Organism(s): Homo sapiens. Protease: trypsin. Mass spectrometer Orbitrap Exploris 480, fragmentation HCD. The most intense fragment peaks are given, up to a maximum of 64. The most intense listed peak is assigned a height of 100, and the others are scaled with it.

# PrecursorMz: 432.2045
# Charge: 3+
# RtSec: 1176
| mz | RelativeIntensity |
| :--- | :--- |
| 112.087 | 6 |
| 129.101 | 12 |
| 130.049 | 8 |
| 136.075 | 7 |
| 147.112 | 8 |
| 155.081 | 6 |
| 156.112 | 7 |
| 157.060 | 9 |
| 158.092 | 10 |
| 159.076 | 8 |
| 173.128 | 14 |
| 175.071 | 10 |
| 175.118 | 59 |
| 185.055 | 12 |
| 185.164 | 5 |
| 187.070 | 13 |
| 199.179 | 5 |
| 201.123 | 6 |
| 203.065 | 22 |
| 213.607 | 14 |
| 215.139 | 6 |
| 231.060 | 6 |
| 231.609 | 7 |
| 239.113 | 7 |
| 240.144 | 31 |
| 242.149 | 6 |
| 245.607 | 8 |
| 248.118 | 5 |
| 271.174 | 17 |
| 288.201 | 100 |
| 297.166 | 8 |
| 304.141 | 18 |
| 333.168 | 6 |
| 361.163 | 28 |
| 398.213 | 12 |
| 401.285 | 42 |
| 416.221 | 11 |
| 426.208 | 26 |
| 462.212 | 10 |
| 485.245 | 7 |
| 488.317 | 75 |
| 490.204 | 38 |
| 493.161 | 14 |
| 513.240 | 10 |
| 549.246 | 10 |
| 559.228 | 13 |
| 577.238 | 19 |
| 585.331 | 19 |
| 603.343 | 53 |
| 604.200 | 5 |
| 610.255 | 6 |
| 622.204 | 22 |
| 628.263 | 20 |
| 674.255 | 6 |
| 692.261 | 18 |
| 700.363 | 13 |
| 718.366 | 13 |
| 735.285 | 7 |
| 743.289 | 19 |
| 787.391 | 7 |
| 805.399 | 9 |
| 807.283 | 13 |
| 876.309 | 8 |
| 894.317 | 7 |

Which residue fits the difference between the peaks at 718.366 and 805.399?
Measured gap 87.033 versus residue mass 87.032: a match to serine (S).

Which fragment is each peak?
112.087 -> imm(R-NH3), 158.092 -> y1-NH3, 159.076 -> int(GE-CO), 173.128 -> int(SI-CO), 175.071 -> int(SD-CO), 175.118 -> y1, 185.055 -> int(SD-H2O), 187.070 -> int(GE), 201.123 -> int(SI), 203.065 -> int(SD), 231.060 -> int(DD), 240.144 -> b2-CH4SO, 245.607 -> b4++, 271.174 -> y2-NH3, 288.201 -> y2, 297.166 -> b3-CH4SO, 304.141 -> b2, 333.168 -> a3, 361.163 -> b3, 401.285 -> y3, 426.208 -> b4-CH4SO, 462.212 -> a4, 488.317 -> y4, 490.204 -> b4, 513.240 -> b5-CH4SO, 559.228 -> b5-H2O, 577.238 -> b5, 585.331 -> y5-H2O, 603.343 -> y5, 628.263 -> b6-CH4SO, 674.255 -> b6-H2O, 692.261 -> b6, 700.363 -> y6-H2O, 718.366 -> y6, 743.289 -> b7-CH4SO, 787.391 -> y7-H2O, 805.399 -> y7, 807.283 -> b7, 876.309 -> b8-H2O, 894.317 -> b8

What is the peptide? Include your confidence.
RM[+15.9949]GESDDSILR, 0.99

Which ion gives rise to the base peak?
m/z 288.201 = y2; the last 2 residues (LR), charge 1+.